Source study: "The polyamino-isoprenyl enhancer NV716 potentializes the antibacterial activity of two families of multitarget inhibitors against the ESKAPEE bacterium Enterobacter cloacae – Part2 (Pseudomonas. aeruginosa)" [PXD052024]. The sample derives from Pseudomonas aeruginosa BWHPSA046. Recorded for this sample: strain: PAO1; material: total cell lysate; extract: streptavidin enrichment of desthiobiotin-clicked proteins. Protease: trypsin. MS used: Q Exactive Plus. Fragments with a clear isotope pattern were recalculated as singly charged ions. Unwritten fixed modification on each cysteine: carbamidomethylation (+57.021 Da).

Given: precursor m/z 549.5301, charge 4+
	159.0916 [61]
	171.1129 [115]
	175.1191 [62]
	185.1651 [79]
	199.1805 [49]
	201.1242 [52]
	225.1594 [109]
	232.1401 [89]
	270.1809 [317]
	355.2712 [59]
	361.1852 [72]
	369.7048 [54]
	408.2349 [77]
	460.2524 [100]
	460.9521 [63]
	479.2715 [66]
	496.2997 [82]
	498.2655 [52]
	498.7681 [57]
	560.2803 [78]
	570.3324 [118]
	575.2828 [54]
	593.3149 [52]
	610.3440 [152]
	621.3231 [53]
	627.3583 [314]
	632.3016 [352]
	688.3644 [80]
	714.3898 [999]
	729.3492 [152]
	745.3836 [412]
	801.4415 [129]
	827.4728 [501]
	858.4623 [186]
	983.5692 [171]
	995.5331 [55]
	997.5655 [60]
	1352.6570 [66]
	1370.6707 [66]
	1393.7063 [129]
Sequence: [Carbamyl]-RPKANQSEVM[Oxidation]HIIGDVEGR
Estimated confidence: toss-up
Other possibilities: RPK[Carbamyl]ANQSEVM[Oxidation]HIIGDVEGR, long shot
Protein's organism: Pseudomonas aeruginosa
Observed mass: 2194.091 Da
Fragment assignments (best match):
| m/z | ion |
|---|---|
| 745.3836 | y7 |
| 632.3016 | y6 |
| 858.4623 | y8 |
| 729.3492 | y13²⁺ |
| 610.3440 | b5 |
| 1393.7063 | y13-CH4SO |
| 460.2524 | y4 |
| 232.1401 | y2 |
| 496.2997 | b4 |
| 408.2349 | b3-NH3 |
| 361.1852 | y3 |
| 479.2715 | b4-NH3 |
| 1370.6707 | y12 |
| 1352.6570 | y12-H2O |
| 175.1191 | y1 |
| 498.7681 | y9²⁺ iso1 |
| 995.5331 | y9 |
| 369.7048 | b6²⁺ |
| 575.2828 | y5 |
| 621.3231 | y11²⁺ |
| 593.3149 | b5-NH3 |
| 498.2655 | y9²⁺ |